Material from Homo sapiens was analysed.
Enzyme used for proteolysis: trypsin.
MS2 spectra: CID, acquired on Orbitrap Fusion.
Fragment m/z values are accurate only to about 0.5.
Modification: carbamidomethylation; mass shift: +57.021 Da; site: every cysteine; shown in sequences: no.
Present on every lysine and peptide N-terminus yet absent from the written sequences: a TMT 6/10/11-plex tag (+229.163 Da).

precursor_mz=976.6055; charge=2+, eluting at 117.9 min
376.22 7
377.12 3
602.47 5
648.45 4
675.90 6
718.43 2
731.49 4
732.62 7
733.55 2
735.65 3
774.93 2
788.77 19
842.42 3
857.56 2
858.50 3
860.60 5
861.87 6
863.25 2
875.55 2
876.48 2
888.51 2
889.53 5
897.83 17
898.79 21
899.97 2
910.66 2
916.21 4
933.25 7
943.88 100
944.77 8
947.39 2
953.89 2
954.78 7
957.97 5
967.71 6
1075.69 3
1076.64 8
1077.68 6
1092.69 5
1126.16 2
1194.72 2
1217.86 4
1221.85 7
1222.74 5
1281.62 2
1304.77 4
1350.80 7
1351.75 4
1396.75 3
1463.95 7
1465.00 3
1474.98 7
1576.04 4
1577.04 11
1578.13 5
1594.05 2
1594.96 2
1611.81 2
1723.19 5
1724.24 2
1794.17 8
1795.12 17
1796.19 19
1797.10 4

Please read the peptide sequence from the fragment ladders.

At charge 2+, a precursor m/z of 976.6055 gives a neutral mass of 1951.196 Da.

From the C-terminus, the y series, with water plus one proton (19.018) as its origin:
y1 376.22: +357.20 = K(+229.16)
y3 602.47: +226.25 = tentatively E + P, or L/I + L/I, order unknown
y4 731.49: +129.02 = E
y5 860.60: +129.11 = E
y6 1217.86: +357.26 = K(+229.16)
y7 1304.77: +86.91 = S
y9 1474.98: +170.21 = tentatively A + V, or G + L/I, order unknown
y10 1576.04: +101.06 = T
Remaining mass between the last y ion and MH+: 376.16 = F with the terminal +229.16

b series, read from the N-terminus, beginning at a proton (1.007):
b(n) 648.45: +647.44 = a stretch of undetermined residues
b(n) 735.65: +87.20 = S
b(n) 1092.69: +357.04 = K(+229.16)
b(n) 1221.85: +129.16 = E
b(n) 1350.80: +128.95 = E
b(n) 1463.95: +113.15 = L/I
b(n) 1577.04: +113.09 = L/I
What remains between the final b ion and the whole peptide (MH+, less water)? 357.15 = K(+229.16)

Sequence with mass gaps: FT[gap 170.21]SKEELLK. Any L could be I.

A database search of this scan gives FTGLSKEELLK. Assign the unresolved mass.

The gap of 170.21 is GL, calculated 170.106.
The peptide's calculated mass is 1951.196 Da.

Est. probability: 0.99
Ions assigned:
376.22 → y1+
602.47 → y3+
648.45 → b4+
731.49 → y4+
735.65 → b5+
788.77 → y10++
860.60 → y5+
967.71 → prec-H2O++
1075.69 → b6-NH3+
1092.69 → b6+
1217.86 → y6+
1221.85 → b7+
1222.74 → b7+ 13C
1304.77 → y7+
1350.80 → b8+
1351.75 → b8+ 13C
1463.95 → b9+
1465.00 → b9+ 13C
1474.98 → y9+
1576.04 → y10+
1577.04 → b10+
1578.13 → b10+ 13C